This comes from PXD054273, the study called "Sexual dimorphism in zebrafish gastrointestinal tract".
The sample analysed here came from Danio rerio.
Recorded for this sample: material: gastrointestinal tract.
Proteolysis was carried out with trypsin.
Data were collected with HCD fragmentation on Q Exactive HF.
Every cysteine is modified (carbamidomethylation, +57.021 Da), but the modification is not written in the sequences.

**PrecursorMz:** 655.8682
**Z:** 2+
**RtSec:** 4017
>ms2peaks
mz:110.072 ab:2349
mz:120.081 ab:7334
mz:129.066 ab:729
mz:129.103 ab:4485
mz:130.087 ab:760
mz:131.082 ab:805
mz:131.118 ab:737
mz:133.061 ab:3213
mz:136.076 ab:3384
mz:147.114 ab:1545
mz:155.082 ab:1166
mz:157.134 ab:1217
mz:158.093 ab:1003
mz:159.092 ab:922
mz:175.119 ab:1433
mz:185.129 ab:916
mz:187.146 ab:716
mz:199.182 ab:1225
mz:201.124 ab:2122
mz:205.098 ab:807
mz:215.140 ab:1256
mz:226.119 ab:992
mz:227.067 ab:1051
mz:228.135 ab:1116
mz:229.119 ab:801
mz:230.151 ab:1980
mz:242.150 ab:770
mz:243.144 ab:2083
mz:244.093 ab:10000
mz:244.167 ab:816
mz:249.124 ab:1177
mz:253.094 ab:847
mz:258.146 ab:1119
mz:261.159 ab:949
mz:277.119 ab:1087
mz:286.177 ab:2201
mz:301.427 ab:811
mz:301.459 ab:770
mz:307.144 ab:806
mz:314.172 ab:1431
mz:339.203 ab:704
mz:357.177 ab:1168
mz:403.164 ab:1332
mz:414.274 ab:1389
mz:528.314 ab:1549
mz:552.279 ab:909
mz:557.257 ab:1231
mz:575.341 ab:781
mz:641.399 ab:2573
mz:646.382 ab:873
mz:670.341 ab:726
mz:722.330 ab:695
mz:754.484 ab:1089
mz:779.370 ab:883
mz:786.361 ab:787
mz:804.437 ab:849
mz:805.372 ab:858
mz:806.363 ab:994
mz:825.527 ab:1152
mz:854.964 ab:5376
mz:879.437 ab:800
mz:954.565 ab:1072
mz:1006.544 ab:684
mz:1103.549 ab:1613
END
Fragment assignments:
ion	m/z
y3 +PGL	286.177
y4 +K	414.274
y5 +N	528.314
y6 +L	641.399
y7 +I	754.484
y8 +A	825.527
y9 +E	954.565
b2 +DQ	244.093
b3 +I	357.177
b5 +EA	557.257
b6 +I	670.341
b2-NH3	227.067
IEA internal	314.172
Best candidate: DQIEAILNKPGL (confidence 99%)
Formula: C58H99N15O19 | Monoisotopic mass: 1309.7242 Da | Error: -1.8 ppm | Source protein: aldose reductase (akr1b1.1, Q6IQU1) | Termini: one end was not made by the enzyme | Order not fixed by the main ion series: D1-Q2, P10-L12